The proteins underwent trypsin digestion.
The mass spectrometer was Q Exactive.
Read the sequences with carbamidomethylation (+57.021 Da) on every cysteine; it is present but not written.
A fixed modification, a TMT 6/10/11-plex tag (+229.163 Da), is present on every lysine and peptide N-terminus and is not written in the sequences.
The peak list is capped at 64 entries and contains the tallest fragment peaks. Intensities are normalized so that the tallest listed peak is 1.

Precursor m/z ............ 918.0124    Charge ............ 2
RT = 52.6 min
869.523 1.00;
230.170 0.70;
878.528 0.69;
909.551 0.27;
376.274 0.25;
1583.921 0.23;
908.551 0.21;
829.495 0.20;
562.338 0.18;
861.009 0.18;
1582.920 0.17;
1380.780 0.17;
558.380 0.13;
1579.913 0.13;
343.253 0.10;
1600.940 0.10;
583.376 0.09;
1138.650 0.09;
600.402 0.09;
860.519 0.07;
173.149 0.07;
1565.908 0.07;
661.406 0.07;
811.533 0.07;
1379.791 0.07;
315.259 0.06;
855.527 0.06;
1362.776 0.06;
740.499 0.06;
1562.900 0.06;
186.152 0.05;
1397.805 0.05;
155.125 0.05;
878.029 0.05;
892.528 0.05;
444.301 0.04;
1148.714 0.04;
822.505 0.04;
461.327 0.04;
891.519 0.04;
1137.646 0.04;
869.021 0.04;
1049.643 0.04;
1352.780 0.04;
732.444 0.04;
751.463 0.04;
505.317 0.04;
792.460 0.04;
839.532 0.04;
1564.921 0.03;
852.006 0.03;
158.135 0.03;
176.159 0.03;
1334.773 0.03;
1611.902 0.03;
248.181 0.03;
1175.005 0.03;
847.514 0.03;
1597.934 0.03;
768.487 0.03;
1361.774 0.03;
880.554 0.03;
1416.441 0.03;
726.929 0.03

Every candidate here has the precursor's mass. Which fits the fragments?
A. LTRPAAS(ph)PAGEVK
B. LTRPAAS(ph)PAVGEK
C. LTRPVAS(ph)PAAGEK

B
Per candidate, the matched b and y ions number 9 for A, 11 for B and 6 for C.

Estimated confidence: confident
Identified fragments:
intact tag	230.170
a1	315.259
b1	343.253
y1	376.274
b2	444.301
y2	505.317
y3	562.338
b3-NH3	583.376
b3	600.402
y4	661.406
y5	732.444
a5	740.499
b5-NH3	751.463
b5	768.487
a6	811.533
b6-NH3	822.505
y6	829.495
b6	839.532
precursor-H3PO4++	869.021
b7-H3PO4	908.551
y10-H3PO4	1137.646
b12-H3PO4	1361.774